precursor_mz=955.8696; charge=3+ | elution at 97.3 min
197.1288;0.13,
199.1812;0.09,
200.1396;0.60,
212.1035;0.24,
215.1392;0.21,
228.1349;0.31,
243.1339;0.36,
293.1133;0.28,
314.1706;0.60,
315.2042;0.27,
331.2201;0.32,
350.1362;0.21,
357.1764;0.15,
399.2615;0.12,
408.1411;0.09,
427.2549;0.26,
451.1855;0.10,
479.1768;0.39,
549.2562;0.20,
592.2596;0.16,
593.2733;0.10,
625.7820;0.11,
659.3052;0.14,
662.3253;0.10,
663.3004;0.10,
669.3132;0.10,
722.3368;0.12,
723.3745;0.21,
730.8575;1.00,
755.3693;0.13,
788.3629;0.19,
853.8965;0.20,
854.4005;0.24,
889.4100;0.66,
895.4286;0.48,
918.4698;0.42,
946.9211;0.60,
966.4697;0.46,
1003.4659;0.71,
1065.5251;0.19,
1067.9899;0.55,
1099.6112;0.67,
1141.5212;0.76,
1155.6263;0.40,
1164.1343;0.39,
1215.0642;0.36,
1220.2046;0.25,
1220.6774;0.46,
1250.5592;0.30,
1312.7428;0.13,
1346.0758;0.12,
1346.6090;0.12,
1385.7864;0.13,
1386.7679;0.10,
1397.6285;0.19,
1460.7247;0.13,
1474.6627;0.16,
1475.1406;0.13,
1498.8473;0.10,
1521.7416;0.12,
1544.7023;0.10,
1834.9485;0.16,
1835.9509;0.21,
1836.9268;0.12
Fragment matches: y20++ 1099.6112; b2 +LE 243.1339; b3 +A 314.1706; b4 +L 427.2549; a2 215.1392; a4 399.2615
Call: LEALLQGGEVEEVILQAEKELSLARK
Certainty: 60%
Other contenders: anything else (40%)

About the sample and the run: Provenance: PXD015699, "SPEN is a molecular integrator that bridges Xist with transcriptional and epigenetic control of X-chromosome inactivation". Organism: Mus musculus. Experimental condition: material: nuclear extract; extract: GFP-trap immunoprecipitate. Peptides were produced with trypsin as the protease. MS2 spectra: HCD, acquired on Q Exactive HF-X.